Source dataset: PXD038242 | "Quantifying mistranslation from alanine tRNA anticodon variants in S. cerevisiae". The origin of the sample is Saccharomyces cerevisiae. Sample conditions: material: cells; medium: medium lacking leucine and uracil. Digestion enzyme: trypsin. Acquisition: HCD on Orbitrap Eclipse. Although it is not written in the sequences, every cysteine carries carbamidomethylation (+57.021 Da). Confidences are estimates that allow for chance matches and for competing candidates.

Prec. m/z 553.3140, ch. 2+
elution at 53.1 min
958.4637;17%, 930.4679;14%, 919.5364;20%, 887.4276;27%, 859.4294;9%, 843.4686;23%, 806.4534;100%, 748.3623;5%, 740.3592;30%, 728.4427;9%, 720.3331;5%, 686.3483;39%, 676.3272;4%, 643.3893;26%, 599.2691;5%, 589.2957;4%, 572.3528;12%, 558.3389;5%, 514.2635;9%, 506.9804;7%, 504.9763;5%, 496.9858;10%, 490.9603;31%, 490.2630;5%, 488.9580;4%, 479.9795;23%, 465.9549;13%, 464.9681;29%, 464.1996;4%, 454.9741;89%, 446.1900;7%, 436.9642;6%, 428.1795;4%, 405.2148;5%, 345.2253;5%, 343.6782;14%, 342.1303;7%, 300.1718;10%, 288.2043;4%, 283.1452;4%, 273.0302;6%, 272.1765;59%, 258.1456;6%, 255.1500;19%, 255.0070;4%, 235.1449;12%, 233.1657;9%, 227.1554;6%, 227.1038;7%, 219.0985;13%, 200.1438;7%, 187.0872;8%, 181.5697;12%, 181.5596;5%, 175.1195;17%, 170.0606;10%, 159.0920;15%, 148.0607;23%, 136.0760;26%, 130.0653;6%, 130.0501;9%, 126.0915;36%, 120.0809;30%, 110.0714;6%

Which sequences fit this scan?
WIYAK(ac)LNR
Certainty: very strong, 99%

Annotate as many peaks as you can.
126.0915 = imm(K(ac)-NH3), 136.0760 = imm(Y), 159.0920 = imm(W), 175.1195 = y1, 272.1765 = a2, 300.1718 = b2, 405.2148 = YAK(ac) internal, 572.3528 = y4, 643.3893 = y5, 806.4534 = y6, 919.5364 = y7

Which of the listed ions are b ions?
b2.

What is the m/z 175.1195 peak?
Assignment for m/z 175.1195: y1, i.e. the last residue (R), charge 1+.

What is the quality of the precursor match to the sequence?
Calculated m/z: 553.3113; error: +4.9 ppm.

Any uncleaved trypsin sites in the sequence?
None present.